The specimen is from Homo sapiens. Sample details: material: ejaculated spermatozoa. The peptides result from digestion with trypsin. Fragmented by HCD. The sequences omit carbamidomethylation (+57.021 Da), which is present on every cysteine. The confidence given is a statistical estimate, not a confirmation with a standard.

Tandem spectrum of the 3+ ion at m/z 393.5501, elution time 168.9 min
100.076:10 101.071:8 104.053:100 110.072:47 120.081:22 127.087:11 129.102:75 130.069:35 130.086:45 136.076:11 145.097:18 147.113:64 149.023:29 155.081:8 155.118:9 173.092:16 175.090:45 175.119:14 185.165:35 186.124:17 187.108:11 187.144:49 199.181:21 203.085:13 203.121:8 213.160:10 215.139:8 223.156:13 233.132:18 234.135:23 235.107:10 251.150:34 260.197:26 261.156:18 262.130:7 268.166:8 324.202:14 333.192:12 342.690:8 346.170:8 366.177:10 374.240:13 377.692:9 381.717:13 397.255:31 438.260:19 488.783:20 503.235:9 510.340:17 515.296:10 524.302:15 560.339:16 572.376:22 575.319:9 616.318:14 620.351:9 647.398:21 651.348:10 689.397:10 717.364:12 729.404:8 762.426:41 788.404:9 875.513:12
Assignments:
y1: 147.113
y2: 260.197
y3: 397.255
y4: 510.340
y5: 647.398
y5 2+: 324.202
y6: 762.426
y6 2+: 381.717
y7: 875.513
y7 2+: 438.260
y8 2+: 488.783
y9 2+: 524.302
b2: 203.085
y1-H2O: 129.102
y1-NH3: 130.086
y9-H2O 2+: 515.296
a2: 175.090
internal AT-CO: 145.097
internal AT-H2O: 155.081
internal AT: 173.092
internal TL-CO: 187.144
internal TL: 215.139
internal HL-CO: 223.156
internal HL: 251.150
internal LDH: 366.177
internal DHLH: 503.235
Imm-M: 104.053
Imm-H: 110.072
Interpretation: MATLDHLHLK
Confidence: very strong
Other possibilities: none found
Formula: C52H87N15O14S; Precursor error: +0.6 ppm; Backbone bonds with an ion: 9 of 9; From protein: Testis-specific serine kinase substrate (TSKS, Q9UJT2); Residues: 544-553; Taxon: Homo sapiens; Neutral mass: 1177.628 Da